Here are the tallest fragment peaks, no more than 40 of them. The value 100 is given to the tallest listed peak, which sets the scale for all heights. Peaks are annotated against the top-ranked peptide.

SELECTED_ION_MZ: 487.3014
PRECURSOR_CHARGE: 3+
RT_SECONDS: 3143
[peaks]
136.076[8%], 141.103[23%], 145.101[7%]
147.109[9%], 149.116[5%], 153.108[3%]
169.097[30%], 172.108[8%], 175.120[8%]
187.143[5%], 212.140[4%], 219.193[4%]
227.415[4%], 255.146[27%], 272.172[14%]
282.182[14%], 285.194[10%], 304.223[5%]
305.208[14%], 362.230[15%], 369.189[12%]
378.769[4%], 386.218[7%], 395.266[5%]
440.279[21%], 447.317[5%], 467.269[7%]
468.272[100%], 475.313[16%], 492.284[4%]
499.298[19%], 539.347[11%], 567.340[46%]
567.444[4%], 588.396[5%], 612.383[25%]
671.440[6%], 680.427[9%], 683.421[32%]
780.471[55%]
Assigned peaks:
imm. Y	136.076
PA-CO internal	141.103
PA internal	169.097
y1	175.120
y2-NH3	255.146
y2	272.172
LPA internal	282.182
y3-NH3	369.189
y3	386.218
LPAI internal	395.266
a1	440.279
b1	468.272
y4	499.298
a2	539.347
b2	567.340
y5	612.383
b3	680.427
y6	683.421
y7	780.471
Candidate: [+304.2054]-YVLPAILNPR
Probability correct: 99%
Mods: an iTRAQ 8-plex tag on the N-terminus
Explained intensity: 77%
Bonds covered: 9 of 9
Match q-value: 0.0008
Protein: von Willebrand factor A domain-containing protein 5A (VWA5A, A0A452FAR3)
Residues: 143-152
Order not shown by the fragments: none

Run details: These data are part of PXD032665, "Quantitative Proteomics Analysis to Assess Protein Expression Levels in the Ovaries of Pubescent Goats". The sample was taken from Capra hircus. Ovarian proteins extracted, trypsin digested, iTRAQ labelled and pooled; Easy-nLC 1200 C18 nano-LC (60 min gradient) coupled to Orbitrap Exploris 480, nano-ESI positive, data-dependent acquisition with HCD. The proteins underwent trypsin digestion.